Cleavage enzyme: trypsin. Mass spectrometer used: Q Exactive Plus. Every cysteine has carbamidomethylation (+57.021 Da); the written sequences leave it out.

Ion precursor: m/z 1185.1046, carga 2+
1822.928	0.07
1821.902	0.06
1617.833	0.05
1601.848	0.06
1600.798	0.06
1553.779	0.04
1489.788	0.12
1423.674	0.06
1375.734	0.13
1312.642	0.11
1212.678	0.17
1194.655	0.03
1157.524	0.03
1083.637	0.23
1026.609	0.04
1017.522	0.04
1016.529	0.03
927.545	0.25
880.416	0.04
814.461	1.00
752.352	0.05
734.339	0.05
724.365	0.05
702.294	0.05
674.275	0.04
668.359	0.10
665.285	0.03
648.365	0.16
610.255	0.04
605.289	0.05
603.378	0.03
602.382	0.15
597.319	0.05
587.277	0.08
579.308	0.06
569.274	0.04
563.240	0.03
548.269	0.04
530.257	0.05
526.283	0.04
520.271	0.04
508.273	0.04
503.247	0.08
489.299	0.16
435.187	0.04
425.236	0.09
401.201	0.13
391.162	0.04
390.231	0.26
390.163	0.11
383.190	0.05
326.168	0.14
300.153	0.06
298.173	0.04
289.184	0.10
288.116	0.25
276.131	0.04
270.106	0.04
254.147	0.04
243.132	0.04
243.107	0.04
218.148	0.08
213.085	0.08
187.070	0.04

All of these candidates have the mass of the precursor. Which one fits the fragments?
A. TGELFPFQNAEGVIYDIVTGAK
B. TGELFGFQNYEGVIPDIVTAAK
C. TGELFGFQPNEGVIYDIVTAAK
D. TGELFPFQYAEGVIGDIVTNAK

Answer B: TGELFGFQNYEGVIPDIVTAAK.

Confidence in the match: firm, 99%
Annotation:
187.070 → int GE
213.085 → int PD
218.148 → y(2)
243.107 → int QN
243.132 → int EL
270.106 → b(3)-H2O
276.131 → int FQ
288.116 → b(3)
289.184 → y(3)
300.153 → int GEL
326.168 → int IPD
383.190 → b(4)-H2O
390.231 → y(4)
401.201 → b(4)
425.236 → int VIPD
489.299 → y(5)
520.271 → a(5)
526.283 → int PDIVT
530.257 → b(5)-H2O
548.269 → b(5)
587.277 → b(6)-H2O
597.319 → int PDIVTA
602.382 → y(6)
605.289 → b(6)
724.365 → a(7)
734.339 → b(7)-H2O
752.352 → b(7)
814.461 → y(8)
880.416 → b(8)
927.545 → y(9)
1026.609 → y(10)
1083.637 → y(11)
1157.524 → b(10)
1194.655 → y(12)-H2O
1212.678 → y(12)
1375.734 → y(13)
1489.788 → y(14)
1600.798 → y(15)-NH3
1617.833 → y(15)